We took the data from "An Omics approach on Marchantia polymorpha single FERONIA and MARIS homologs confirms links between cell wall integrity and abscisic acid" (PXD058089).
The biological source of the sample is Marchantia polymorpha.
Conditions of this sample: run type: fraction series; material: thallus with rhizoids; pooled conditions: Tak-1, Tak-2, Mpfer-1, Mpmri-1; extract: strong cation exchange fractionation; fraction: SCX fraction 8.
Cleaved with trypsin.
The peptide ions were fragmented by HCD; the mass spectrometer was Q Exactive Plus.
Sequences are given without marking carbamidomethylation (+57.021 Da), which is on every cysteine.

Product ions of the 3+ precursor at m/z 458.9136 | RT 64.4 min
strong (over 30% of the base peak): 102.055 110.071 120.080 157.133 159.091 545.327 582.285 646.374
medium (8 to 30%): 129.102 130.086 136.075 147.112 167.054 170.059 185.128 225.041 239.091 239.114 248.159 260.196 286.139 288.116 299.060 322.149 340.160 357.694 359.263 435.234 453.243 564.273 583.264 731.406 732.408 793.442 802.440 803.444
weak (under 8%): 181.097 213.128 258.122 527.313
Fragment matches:
y1 +K: 147.112
y2 +L: 260.196
y3 +V: 359.263
y5 +GE: 545.327
y6 +T: 646.374
y7 +F: 793.442
b2 +HT: 239.114
b3 +T: 340.160
b4 +I: 453.243
b5 +E: 582.285
y1-H2O: 129.102
y1-NH3: 130.086
y5-H2O: 527.313
b3-H2O: 322.149
b4-H2O: 435.234
b5-H2O: 564.273
int GEV: 286.139
int TGE: 288.116
imm. E: 102.055
imm. H: 110.071
imm. F: 120.080
Suggested sequence: HTTIEFTGEVLK
Certainty: 0.99
Could also be: n/a
Chemical formula: C62H99N15O20
Calculated mass: 1373.7191 Da
Precursor error: -0.1 ppm
Share of listed intensity explained: 61%
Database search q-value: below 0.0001
Observed mass: 1373.719 Da
Order not fixed by the main ion series: H1-T2, G8-E9